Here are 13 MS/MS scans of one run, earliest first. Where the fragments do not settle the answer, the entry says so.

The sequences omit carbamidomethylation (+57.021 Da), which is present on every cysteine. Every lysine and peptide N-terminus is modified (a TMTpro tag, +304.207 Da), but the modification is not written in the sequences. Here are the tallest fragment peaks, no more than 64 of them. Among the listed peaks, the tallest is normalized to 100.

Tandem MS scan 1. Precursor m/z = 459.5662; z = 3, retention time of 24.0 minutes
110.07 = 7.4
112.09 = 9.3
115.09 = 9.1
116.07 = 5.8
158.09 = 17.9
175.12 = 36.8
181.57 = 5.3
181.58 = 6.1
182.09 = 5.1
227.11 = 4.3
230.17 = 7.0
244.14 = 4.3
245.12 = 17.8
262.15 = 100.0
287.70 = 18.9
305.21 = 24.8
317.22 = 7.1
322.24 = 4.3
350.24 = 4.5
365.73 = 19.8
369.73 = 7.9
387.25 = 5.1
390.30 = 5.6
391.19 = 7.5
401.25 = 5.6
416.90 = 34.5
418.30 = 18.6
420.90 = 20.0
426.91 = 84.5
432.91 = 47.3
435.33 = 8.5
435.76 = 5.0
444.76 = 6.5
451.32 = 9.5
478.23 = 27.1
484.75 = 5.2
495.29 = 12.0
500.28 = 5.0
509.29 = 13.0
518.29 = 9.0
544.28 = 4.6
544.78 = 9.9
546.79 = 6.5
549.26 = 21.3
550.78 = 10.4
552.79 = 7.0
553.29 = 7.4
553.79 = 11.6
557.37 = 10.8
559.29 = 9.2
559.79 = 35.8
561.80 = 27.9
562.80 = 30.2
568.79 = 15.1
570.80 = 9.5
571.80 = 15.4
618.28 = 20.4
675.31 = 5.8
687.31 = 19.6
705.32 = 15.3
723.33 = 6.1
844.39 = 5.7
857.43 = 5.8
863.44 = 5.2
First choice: LRSS[+79.9663]ASESR (confidence 0.90); alternatively LRS[+79.9663]SASESR (confidence 0.05)
Assignments (best match):
175.12  y1
262.15  y2
391.19  y3
478.23  y4
549.26  y5
418.30  b1
287.70  b2²⁺
158.09  y1-NH3
244.14  y2-H2O
245.12  y2-NH3
618.28  y6-H3PO4
705.32  y7-H3PO4
557.37  b2-NH3
365.73  b4-H3PO4²⁺
401.25  b5-H3PO4²⁺
444.76  b6-H3PO4²⁺
484.75  b6-H2O²⁺
509.29  b7-H3PO4²⁺
390.30  a1
426.91  p-H3PO4³⁺
112.09  imm(R-NH3)
305.21  cleaved tag

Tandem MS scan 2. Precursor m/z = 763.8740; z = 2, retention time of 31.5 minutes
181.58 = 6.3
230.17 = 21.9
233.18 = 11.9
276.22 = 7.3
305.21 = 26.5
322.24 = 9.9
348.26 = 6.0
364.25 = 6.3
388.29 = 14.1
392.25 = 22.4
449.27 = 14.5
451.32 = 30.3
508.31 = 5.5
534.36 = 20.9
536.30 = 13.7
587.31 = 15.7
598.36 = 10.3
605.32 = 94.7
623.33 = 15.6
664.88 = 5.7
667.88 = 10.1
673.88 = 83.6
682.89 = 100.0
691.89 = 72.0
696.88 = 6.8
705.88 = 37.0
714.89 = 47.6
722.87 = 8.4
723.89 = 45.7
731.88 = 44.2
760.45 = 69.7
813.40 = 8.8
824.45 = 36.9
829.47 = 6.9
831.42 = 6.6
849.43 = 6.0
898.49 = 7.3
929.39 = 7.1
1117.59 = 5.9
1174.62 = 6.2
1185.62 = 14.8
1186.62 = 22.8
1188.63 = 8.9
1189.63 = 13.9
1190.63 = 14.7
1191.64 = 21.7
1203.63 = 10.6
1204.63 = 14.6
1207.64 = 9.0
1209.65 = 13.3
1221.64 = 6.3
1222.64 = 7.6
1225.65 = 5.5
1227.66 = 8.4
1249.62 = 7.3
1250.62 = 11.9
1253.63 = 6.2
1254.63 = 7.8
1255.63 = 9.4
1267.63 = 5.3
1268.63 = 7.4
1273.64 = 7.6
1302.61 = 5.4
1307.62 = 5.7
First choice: SGSS[+79.9663]PEM[+15.9949]K (confidence 0.99)
Assignments:
451.32  y1
598.36  y2
824.45  y4
392.25  b1
449.27  b2
536.30  b3
929.39  b6
534.36  y2-CH4SO
760.45  y4-CH4SO
605.32  b4-H3PO4
831.42  b6-H3PO4
364.25  a1
508.31  a3
714.89  p-H3PO4²⁺
731.88  p-CH4SO²⁺
305.21  cleaved tag

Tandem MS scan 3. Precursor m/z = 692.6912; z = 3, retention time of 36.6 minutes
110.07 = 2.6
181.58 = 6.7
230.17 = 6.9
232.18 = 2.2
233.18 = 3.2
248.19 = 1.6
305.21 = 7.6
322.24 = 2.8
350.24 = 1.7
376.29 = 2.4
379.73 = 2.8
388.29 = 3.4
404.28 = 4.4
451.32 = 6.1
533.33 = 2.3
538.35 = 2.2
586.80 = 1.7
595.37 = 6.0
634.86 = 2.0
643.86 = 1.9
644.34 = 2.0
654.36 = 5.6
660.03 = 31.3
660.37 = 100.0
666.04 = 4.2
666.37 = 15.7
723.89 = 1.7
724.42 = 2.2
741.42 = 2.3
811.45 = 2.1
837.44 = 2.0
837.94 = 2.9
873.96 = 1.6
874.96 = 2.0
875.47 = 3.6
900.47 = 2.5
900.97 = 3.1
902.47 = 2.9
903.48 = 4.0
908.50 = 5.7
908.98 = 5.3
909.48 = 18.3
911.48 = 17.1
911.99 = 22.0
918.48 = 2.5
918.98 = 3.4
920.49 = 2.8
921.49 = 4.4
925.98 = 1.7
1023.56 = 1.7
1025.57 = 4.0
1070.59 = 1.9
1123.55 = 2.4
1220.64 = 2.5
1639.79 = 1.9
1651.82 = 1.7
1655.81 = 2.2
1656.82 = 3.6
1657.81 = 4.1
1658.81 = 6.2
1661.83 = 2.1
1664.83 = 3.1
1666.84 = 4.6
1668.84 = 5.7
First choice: VES[+79.9663]RPTNPSEGSK (confidence 0.98)
Assignments:
451.32  y1
538.35  y2
595.37  y3
724.42  y4
811.45  y5
908.50  y6
1220.64  y9
404.28  b1
533.33  b2
379.73  b4-H3PO4²⁺
1070.59  b7-H3PO4
376.29  a1
660.03  p-H3PO4³⁺
305.21  cleaved tag

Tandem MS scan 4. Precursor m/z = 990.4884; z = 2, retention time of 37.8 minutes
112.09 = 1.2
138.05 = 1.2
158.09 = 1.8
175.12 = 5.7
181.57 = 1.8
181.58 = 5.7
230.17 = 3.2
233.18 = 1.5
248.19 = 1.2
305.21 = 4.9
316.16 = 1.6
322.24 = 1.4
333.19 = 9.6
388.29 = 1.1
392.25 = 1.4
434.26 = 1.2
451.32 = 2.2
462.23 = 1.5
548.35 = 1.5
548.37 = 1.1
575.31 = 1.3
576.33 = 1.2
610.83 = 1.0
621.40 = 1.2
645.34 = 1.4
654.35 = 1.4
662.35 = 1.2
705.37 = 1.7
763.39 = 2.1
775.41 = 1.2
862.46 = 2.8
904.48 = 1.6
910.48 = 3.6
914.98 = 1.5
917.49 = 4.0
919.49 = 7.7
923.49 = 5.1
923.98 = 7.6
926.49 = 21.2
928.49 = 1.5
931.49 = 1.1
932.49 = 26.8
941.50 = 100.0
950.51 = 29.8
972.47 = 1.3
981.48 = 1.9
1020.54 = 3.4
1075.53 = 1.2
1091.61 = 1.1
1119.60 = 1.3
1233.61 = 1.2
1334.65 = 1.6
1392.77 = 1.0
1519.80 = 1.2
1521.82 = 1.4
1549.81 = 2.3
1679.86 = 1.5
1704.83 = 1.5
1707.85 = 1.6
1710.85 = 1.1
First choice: SRTASGSS[+79.9663]VTSLEGTR (confidence 0.80); alternatively SRTASGS[+79.9663]SVTSLEGTR (confidence 0.15)
Assignments (best match):
175.12  y1
333.19  y3
462.23  y4
575.31  y5
662.35  y6
763.39  y7
862.46  y8
392.25  b1
548.35  b2
158.09  y1-NH3
316.16  y3-NH3
931.49  y9-H3PO4
1075.53  y11-H3PO4
1233.61  y13-H3PO4
1334.65  y14-H3PO4
1020.54  b8-H3PO4
1119.60  b9-H3PO4
610.83  b10-H3PO4²⁺
654.35  b11-H3PO4²⁺
1549.81  b13-H3PO4
775.41  b13-H3PO4²⁺
621.40  a3
941.50  p-H3PO4²⁺
981.48  p-H2O²⁺
112.09  imm(R-NH3)
305.21  cleaved tag

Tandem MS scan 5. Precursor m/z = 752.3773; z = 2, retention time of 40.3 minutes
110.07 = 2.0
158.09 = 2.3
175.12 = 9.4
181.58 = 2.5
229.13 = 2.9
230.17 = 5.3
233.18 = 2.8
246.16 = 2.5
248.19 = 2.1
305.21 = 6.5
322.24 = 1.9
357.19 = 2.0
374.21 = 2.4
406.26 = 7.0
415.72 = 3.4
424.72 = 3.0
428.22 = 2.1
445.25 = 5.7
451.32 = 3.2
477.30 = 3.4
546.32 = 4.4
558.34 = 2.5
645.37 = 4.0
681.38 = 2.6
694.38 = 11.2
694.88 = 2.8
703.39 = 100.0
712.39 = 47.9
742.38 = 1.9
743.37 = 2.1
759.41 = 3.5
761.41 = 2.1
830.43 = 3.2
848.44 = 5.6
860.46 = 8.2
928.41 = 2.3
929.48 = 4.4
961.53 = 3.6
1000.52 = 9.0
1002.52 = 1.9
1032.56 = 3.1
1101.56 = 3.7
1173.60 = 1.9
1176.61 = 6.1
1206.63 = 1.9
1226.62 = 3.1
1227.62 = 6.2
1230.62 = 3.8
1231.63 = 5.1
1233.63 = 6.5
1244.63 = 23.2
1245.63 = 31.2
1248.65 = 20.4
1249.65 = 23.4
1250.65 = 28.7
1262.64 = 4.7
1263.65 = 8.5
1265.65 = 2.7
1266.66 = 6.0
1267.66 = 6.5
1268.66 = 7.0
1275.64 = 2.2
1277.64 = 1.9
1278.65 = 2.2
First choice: TAS[+79.9663]TNSIAQAR (confidence 0.99)
Assignments:
175.12  y1
246.16  y2
374.21  y3
445.25  y4
558.34  y5
645.37  y6
759.41  y7
860.46  y8
406.26  b1
477.30  b2
158.09  y1-NH3
229.13  y2-NH3
357.19  y3-NH3
428.22  y4-NH3
742.38  y7-NH3
929.48  y9-H3PO4
1000.52  y10-H3PO4
546.32  b3-H3PO4
761.41  b5-H3PO4
848.44  b6-H3PO4
928.41  b6-H2O
961.53  b7-H3PO4
1032.56  b8-H3PO4
703.39  p-H3PO4²⁺
743.37  p-H2O²⁺
305.21  cleaved tag

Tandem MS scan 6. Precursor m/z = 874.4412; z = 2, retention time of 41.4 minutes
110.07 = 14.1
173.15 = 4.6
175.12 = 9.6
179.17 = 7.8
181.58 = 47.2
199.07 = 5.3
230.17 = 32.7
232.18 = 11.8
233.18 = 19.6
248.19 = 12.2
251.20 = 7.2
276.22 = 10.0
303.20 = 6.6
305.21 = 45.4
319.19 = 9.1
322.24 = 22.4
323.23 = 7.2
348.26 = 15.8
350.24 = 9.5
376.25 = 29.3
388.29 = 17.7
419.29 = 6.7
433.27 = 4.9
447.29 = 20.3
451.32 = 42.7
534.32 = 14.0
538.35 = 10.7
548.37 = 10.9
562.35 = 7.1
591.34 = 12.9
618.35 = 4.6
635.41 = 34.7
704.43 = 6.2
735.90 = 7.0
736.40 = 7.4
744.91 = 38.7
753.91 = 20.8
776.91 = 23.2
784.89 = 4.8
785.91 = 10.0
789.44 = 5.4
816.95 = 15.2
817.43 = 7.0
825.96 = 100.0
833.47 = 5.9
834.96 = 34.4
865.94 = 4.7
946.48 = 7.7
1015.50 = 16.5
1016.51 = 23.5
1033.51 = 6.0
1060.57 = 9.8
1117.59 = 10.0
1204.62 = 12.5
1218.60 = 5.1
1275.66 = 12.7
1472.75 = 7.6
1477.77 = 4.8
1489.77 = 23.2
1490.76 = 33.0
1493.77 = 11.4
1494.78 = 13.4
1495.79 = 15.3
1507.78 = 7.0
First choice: AASGPEES[+79.9663]PSK (confidence 0.99)
Assignments:
451.32  y1
538.35  y2
635.41  y3
376.25  b1
447.29  b2
534.32  b3
591.34  b4
817.43  b6
946.48  b7
704.43  y4-H3PO4
833.47  y5-H3PO4
1015.50  b8-H3PO4
348.26  a1
419.29  a2
789.44  a6
305.21  cleaved tag

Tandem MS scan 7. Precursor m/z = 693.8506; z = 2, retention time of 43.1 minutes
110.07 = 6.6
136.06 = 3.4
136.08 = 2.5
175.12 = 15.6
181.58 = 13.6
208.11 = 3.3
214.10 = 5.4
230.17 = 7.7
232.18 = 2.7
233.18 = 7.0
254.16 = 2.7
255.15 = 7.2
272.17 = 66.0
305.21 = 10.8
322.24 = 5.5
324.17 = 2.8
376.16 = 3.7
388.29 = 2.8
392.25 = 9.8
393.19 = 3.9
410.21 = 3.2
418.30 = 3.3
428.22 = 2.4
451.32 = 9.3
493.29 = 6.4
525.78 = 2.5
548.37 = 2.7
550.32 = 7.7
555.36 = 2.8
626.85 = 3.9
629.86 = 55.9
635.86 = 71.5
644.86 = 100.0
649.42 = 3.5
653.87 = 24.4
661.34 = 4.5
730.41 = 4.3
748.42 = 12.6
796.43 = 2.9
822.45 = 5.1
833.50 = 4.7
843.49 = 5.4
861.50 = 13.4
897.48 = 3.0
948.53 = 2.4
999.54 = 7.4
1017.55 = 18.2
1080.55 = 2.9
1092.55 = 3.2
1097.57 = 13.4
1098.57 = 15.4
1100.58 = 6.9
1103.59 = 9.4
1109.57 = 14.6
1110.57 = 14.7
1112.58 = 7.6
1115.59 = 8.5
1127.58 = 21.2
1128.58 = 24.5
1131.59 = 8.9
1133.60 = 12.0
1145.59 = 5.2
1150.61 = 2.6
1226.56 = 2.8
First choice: STGPTLSS[+79.9663]PR (confidence 0.99)
Assignments:
175.12  y1
272.17  y2
392.25  b1
493.29  b2
550.32  b3
748.42  b5
861.50  b6
948.53  b7
254.16  y2-H2O
255.15  y2-NH3
428.22  y4-H3PO4
796.43  y8-H3PO4
897.48  y9-H3PO4
730.41  b5-H2O
843.49  b6-H2O
1017.55  b8-H3PO4
833.50  a6
644.86  p-H3PO4²⁺
305.21  cleaved tag

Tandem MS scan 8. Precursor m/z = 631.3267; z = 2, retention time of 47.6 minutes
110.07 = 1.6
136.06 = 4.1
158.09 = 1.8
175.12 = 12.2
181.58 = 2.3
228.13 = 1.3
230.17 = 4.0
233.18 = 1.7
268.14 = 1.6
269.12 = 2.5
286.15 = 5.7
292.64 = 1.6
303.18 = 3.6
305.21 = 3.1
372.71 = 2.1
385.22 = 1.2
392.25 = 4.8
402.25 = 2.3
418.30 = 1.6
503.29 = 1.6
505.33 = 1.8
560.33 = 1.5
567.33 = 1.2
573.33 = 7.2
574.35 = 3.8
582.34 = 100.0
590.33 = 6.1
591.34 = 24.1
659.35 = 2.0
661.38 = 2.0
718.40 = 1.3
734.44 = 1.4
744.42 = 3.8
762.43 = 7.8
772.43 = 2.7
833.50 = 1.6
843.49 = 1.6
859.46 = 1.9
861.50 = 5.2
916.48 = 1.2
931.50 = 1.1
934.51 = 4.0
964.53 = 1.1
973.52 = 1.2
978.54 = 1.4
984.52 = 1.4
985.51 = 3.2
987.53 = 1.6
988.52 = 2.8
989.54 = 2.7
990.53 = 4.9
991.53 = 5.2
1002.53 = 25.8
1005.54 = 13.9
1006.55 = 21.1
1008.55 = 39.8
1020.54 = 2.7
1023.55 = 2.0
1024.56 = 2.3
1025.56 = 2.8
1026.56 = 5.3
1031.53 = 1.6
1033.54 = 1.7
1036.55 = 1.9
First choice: SIS[+79.9663]STVQR (confidence 0.98)
Assignments:
175.12  y1
303.18  y2
402.25  y3
503.29  y4
590.33  y5
392.25  b1
505.33  b2
158.09  y1-NH3
286.15  y2-NH3
385.22  y3-NH3
659.35  y6-H3PO4
772.43  y7-H3PO4
574.35  b3-H3PO4
661.38  b4-H3PO4
762.43  b5-H3PO4
861.50  b6-H3PO4
582.34  p-H3PO4²⁺
228.13  int. VQ
305.21  cleaved tag

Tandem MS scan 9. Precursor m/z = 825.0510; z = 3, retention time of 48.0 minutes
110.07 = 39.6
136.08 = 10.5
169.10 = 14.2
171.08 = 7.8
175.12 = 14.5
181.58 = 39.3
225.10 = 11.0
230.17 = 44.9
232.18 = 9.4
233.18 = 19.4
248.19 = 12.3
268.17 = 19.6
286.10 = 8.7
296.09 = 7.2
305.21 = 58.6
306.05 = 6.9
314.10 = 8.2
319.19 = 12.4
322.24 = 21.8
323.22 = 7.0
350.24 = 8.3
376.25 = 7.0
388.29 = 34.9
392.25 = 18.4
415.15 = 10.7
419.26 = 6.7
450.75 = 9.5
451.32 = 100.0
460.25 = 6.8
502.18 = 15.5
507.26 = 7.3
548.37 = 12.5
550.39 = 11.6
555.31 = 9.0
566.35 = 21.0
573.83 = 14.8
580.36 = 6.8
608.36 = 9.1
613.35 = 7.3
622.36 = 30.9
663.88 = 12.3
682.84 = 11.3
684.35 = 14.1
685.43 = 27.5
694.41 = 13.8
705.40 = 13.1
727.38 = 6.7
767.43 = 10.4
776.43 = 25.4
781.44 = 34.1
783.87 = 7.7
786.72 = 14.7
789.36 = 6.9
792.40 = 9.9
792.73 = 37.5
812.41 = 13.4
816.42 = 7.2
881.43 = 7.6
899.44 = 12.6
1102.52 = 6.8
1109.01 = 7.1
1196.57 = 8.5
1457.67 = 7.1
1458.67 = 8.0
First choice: SYEQSLS[+79.9663]DSSSHSQDK (confidence 0.40); alternatively SYEQSLSDSS[+79.9663]SHSQDK (confidence 0.20); alternatively SYEQSLSDSSS[+79.9663]HSQDK (confidence 0.15); alternatively SYEQSLSDS[+79.9663]SSHSQDK (confidence 0.15)
Assignments (best match):
451.32  y1
566.35  y2
694.41  y3
781.44  y4
392.25  b1
555.31  b2
684.35  b3
812.41  b4
899.44  b5
450.75  y5-H2O²⁺
881.43  b5-H2O
1196.57  b8-H3PO4
1457.67  b11-H3PO4
792.40  p-H3PO4³⁺
110.07  imm(H)
136.08  imm(Y)
305.21  cleaved tag
1458.67  b11-H3PO4 iso1

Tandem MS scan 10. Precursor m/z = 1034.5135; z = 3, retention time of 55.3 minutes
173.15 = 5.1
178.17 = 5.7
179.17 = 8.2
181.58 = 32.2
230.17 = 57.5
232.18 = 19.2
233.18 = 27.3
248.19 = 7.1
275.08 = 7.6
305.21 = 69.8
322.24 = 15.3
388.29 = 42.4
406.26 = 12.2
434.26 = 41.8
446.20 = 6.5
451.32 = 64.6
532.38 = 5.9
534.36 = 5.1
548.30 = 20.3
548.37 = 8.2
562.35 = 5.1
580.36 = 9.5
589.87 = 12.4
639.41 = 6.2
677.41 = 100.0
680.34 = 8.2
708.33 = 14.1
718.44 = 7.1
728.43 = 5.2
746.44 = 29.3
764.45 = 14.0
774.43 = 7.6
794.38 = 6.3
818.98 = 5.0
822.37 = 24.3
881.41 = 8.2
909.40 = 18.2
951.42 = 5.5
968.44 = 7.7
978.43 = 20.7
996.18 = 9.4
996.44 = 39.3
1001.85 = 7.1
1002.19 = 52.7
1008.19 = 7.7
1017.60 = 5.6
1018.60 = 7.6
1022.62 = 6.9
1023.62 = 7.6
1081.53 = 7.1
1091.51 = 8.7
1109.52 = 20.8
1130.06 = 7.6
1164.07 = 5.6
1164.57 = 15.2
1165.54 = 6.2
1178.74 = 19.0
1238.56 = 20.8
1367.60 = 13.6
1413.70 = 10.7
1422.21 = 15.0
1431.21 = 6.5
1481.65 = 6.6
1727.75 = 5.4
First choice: ENCNSSIEENSGTVKS[+79.9663]PEK (confidence 0.99)
Assignments:
451.32  y1
580.36  y2
677.41  y3
434.26  b1
548.30  b2
708.33  b3
822.37  b4
909.40  b5
996.44  b6
1109.52  b7
1238.56  b8
1367.60  b9
1481.65  b10
562.35  y2-H2O
746.44  y4-H3PO4
1178.74  y5-H3PO4
589.87  y5-H3PO4²⁺
639.41  y6-H3PO4²⁺
718.44  y8-H3PO4²⁺
818.98  y10-H3PO4²⁺
978.43  b6-H2O
1091.51  b7-H2O
1164.07  b16-H3PO4²⁺
406.26  a1
680.34  a3
794.38  a4
881.41  a5
968.44  a6
1081.53  a7
1001.85  p-H3PO4³⁺
275.08  int. NC
532.38  int. VK
305.21  cleaved tag
1164.57  b16-H3PO4²⁺ iso1

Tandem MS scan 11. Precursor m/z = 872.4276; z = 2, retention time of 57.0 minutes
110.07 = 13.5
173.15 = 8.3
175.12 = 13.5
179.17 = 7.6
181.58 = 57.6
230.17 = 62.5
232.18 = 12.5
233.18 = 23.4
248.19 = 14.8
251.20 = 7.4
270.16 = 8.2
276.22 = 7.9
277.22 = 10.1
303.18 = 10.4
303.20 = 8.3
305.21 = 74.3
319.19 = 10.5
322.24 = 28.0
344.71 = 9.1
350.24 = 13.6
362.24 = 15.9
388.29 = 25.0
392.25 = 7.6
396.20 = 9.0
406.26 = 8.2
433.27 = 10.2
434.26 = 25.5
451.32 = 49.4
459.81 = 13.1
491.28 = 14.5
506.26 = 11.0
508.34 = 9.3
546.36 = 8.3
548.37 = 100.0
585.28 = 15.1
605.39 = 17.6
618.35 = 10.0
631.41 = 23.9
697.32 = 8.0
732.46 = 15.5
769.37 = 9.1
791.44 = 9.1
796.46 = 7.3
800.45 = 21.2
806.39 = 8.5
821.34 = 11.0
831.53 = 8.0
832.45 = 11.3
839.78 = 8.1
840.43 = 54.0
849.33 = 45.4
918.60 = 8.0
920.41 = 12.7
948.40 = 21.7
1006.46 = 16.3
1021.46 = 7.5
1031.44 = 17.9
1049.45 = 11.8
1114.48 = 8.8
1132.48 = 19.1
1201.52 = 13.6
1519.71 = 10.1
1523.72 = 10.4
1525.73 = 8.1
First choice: GEY[+79.9663]DVTM[+15.9949]PK (confidence 0.99)
Assignments:
451.32  y1
548.37  y2
796.46  y4
362.24  b1
491.28  b2
849.33  b4
948.40  b5
1049.45  b6
631.41  y3-CH4SO
732.46  y4-CH4SO
831.53  y5-CH4SO
1031.44  b6-H2O
1132.48  b7-CH4SO
821.34  a4
920.41  a5
1021.46  a6
840.43  p-CH4SO²⁺
305.21  cleaved tag

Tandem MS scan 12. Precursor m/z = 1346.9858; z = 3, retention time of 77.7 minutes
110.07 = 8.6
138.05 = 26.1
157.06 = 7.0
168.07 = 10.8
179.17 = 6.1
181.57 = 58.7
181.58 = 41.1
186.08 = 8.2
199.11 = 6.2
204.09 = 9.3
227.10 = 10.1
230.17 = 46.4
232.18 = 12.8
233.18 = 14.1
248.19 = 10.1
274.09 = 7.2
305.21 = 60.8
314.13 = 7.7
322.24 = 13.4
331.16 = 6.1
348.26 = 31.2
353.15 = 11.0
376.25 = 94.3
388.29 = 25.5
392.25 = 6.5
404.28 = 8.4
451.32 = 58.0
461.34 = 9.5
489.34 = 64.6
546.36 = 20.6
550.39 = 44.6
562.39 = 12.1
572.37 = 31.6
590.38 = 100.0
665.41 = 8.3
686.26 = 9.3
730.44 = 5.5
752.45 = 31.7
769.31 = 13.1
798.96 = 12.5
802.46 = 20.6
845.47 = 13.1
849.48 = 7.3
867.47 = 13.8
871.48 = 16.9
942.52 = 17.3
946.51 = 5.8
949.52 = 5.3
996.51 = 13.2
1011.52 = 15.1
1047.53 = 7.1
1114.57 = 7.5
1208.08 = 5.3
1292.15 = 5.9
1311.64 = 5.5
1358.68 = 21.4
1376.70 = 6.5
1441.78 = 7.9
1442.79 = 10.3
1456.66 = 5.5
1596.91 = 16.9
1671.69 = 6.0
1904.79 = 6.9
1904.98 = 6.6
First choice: ALTPDS[+79.9663]ASSGANPESQEDAETPAKEDSDVK (confidence 0.75); alternatively ALTPDSAS[+79.9663]SGANPESQEDAETPAKEDSDVK (confidence 0.15); alternatively ALTPDSASS[+79.9663]GANPESQEDAETPAKEDSDVK (confidence 0.10)
Assignments (best match):
451.32  y1
550.39  y2
665.41  y3
752.45  y4
867.47  y5
996.51  y6
1596.91  y9
798.96  y9²⁺
849.48  y10²⁺
949.52  y12²⁺
1292.15  y18²⁺
376.25  b1
489.34  b2
590.38  b3
802.46  b5
1456.66  b12
572.37  b3-H2O
871.48  b6-H3PO4
942.52  b7-H3PO4
1358.68  b12-H3PO4
348.26  a1
461.34  a2
562.39  a3
199.11  int. TP
227.10  int. PE
314.13  int. TPD
686.26  int. PESQED
730.44  int. PAKE
845.47  int. PAKED
305.21  cleaved tag

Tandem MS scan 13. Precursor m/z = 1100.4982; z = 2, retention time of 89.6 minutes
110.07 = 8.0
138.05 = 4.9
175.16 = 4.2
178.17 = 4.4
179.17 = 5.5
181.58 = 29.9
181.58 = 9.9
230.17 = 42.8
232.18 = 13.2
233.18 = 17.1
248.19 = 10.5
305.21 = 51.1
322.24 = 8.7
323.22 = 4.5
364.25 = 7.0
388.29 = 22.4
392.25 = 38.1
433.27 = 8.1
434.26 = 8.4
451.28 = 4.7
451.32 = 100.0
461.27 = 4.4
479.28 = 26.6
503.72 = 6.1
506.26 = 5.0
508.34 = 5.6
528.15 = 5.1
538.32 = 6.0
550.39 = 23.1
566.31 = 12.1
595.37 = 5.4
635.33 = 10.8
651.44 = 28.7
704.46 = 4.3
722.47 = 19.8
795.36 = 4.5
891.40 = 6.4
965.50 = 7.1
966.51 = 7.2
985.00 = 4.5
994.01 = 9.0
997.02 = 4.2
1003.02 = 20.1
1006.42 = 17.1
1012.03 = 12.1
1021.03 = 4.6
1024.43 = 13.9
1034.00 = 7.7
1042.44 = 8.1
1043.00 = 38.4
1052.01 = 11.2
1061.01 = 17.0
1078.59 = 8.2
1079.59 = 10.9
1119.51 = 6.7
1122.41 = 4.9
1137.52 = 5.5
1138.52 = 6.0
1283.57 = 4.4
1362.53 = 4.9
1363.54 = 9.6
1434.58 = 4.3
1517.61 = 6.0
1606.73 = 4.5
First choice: SSSS[+79.9663]CNDLY[+79.9663]ATVK (confidence 0.98)
Assignments:
451.32  y1
550.39  y2
651.44  y3
722.47  y4
965.50  y5
1078.59  y6
392.25  b1
479.28  b2
566.31  b3
1122.41  b7
704.46  y4-H2O
461.27  b2-H2O
635.33  b4-H3PO4
795.36  b5-H3PO4
1024.43  b7-H3PO4
1137.52  b8-H3PO4
364.25  a1
451.28  a2
538.32  a3
305.21  cleaved tag
966.51  y5 iso1
1079.59  y6 iso1
1138.52  b8-H3PO4 iso1

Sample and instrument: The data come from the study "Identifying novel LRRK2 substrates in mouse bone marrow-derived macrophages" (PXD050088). The sample analysed here came from Mus musculus. Experimental condition: material: bone marrow-derived macrophages. The proteins underwent trypsin digestion. Instrument: Orbitrap Eclipse (fragmentation by HCD).